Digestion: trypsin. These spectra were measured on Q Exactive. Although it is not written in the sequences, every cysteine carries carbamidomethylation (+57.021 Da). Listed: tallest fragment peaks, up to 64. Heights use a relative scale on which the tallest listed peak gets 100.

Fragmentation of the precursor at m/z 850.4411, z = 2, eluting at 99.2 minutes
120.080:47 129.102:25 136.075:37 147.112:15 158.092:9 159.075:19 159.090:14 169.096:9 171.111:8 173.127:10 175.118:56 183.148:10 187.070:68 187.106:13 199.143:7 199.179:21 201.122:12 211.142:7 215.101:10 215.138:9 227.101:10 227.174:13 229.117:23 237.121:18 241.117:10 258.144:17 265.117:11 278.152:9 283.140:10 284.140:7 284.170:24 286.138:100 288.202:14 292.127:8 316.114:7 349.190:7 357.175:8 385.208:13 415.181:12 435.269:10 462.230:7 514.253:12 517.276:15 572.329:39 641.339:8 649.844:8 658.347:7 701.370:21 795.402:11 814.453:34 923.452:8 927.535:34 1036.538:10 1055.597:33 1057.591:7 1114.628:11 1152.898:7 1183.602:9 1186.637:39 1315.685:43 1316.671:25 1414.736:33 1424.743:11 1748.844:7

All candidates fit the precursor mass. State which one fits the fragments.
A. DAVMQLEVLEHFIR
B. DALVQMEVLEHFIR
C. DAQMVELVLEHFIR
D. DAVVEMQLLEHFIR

The answer is D. b and y ions that find a matching peak: 9 for A, 7 for B, 7 for C and 16 for D.

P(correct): 99%
Assigned peaks: Imm-F at 120.080, y1-NH3 at 158.092, a2 at 159.075, int(AV) at 171.111, y1 at 175.118, b2 at 187.070, int(VV) at 199.143, int(LL-CO) at 199.179, int(VE-CO) at 201.122, int(LL) at 227.174, int(VE) at 229.117, a3 at 258.144, b3 at 286.138, y2 at 288.202, b4 at 385.208, y3 at 435.269, b5 at 514.253, y4 at 572.329, y10 2+ at 658.347, y5 at 701.370, y6 at 814.453, y7 at 927.535, y8 at 1055.597, y9 at 1186.637, y10 at 1315.685, y11 at 1414.736